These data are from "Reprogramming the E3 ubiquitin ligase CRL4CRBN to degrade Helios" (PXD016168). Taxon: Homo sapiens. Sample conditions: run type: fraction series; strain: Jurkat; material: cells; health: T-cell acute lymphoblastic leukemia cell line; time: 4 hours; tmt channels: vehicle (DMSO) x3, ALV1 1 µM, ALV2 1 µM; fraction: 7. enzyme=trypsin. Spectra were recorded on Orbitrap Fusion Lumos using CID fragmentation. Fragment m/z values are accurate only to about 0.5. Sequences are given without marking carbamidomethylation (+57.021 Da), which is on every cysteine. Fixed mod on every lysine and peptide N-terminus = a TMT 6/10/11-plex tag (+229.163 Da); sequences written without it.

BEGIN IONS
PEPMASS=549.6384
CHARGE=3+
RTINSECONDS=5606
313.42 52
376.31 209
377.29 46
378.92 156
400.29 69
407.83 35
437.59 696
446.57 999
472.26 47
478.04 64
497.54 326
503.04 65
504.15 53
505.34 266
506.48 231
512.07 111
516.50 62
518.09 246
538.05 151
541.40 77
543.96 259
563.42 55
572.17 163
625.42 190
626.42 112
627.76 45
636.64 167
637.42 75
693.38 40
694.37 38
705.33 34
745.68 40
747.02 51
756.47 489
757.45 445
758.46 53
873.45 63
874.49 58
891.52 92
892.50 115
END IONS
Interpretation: AVPQMPTGMEK
Certainty: secure
Chemical formula: C66[13C]8H125N15[15N]2O20S2
Mass error: -0.2 ppm
Intensity explained: 56%
Backbone bonds with an ion: 6 of 10
Residues the ladder does not order: A1-V2, P3-Q4, P6-T7, G8-M9
Peak annotations:
376.31,y1 +K
505.34,y2 +E
693.38,y4 +GM
891.52,y6 +PT
446.57,y6^2
512.07,y7^2 +M
400.29,b2 +AV
625.42,b4 +PQ
756.47,b5 +M
378.92,b5^2
478.04,b7^2 +PT
572.17,b9^2 +GM
636.64,b10^2 +E
497.54,b8-H2O^2 or b3
543.96,parent-H2O^3
377.29,y1 M+1